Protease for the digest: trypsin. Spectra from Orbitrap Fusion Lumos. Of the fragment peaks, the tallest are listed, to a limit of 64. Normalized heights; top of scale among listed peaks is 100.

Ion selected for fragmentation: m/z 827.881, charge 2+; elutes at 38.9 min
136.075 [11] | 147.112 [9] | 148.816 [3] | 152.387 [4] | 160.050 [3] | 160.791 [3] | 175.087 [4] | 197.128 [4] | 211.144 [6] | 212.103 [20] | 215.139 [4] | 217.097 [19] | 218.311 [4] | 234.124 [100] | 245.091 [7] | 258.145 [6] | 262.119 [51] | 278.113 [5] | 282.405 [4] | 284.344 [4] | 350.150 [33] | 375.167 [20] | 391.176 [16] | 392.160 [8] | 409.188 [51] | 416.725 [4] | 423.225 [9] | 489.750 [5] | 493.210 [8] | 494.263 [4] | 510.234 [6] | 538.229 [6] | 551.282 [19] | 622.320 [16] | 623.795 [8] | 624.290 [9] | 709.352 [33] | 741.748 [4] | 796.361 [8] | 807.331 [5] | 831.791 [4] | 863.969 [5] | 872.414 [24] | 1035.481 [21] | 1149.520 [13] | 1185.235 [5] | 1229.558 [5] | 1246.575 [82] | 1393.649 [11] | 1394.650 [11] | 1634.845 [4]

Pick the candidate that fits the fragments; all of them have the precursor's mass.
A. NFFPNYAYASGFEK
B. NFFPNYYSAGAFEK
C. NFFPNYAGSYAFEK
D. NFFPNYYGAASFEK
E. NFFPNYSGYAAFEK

B, namely NFFPNYYSAGAFEK. How many b and y ions does each candidate match? 10 for A, 14 for B, 11 for C, 11 for D and 11 for E.

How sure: 0.99
Peak assignments: immonium Y 136.075, y1 147.112, internal PN 212.103, a2 234.124, b2-NH3 245.091, y2-H2O 258.145, b2 262.119, internal NY 278.113, internal PNY 375.167, b3-H2O 391.176, b3-NH3 392.160, b3 409.188, y3 423.225, y4 494.263, internal PNYY 538.229, y5 551.282, y6 622.320, y11++ 623.795, y7 709.352, y8 872.414, y9 1035.481, y10 1149.520, y11-NH3 1229.558, y11 1246.575, y12 1393.649, y12 isotope 1394.650